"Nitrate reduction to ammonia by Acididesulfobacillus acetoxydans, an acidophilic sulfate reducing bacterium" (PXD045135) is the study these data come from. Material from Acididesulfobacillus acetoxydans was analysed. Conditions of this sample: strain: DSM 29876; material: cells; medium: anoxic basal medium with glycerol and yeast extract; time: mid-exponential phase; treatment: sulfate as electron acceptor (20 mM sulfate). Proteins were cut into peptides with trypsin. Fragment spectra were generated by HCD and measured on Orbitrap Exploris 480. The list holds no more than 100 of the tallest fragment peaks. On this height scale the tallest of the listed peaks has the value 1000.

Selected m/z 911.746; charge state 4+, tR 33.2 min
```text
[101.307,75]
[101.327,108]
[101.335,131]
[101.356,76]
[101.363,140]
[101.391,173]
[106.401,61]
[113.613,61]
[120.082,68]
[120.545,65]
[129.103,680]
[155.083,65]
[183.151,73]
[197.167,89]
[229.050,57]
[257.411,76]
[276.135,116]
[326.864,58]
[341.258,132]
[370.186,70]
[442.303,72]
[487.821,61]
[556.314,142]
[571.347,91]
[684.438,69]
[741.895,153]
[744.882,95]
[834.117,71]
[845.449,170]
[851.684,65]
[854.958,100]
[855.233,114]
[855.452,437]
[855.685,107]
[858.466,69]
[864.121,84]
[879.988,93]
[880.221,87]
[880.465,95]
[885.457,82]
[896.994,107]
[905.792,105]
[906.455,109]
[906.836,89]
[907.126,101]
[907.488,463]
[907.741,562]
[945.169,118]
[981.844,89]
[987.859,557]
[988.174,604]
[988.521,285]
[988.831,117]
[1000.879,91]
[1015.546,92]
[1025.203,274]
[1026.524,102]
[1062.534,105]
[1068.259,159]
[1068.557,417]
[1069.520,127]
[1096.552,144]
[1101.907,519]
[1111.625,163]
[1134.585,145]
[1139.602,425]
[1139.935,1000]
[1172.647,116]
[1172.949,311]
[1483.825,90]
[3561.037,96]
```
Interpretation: KVLTEIQNGEFAKRWLLENQVNRPAFNAMAR - low
Neutral mass: 3642.955 Da
Annotation: 1139.935: y29+++ 13C | 907.741: p-NH3++++ 13C | 1101.907: y28+++ | 907.488: p-NH3++++ | 1139.602: y29+++ | 1025.203: y26+++ | 341.258: b3 | 744.882: y13++ | 1015.546: y17++ | 571.347: b5 | 442.303: b4 | 684.438: b6 | 120.082: imm F